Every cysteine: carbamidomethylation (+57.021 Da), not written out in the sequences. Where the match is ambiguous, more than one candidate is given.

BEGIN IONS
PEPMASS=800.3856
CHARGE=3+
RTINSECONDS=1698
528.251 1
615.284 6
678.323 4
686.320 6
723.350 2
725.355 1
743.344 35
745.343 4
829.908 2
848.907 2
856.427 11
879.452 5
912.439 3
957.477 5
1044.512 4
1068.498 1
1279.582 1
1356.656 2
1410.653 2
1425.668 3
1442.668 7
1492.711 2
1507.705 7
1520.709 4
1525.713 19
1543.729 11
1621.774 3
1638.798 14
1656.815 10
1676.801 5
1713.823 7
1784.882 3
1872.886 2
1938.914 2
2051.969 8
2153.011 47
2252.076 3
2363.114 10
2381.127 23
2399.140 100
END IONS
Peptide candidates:
#1 FVTNNFRPYSESTIGASFM(+15.99)SK, probability 99%
Mods: oxidation on M19
Molecular formula: C107H159N27O34S
Cleavages seen: 13 of 20
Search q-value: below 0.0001
Residues the ladder does not order: P8-E11, F18-K21
Fragment annotation: y4 (528.25) | y5 +S (615.28) | y6 +A (686.32) | y7 +G (743.34) | y8 +I (856.43) | y9 +T (957.48) | y10 +S (1044.51) | y14 (1520.71) | y15 +R (1676.80) | y16²⁺ +F (912.44) | y18 +NN (2051.97) | y19 +T (2153.01) | y20 +V (2252.08) | b6 (723.35) | b7 +R (879.45) | b11²⁺ (678.32) | b12 +S (1442.67) | b13 +T (1543.73) | b14 +I (1656.82) | b15 +G (1713.82) | b16 +A (1784.88) | y15-H2O²⁺ (829.91) | y19-NH3²⁺ (1068.50) | b13-H2O (1525.71) | b14-H2O (1638.80) | b15-NH3²⁺ (848.91) | parent (2399.14)

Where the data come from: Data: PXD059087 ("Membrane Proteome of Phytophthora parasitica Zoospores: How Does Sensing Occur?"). Sample source (organism): Phytophthora nicotianae. Experimental condition: material: zoospore flagella membrane fraction; time: zoospore stage; medium: V8 liquid medium, then 2% water agar for 7 days, zoospores released in water; extract: membrane-enriched (Mem-PER), SDS-PAGE gel band in-gel tryptic digest. Proteins were digested with trypsin. The measurements were made on timsTOF Pro.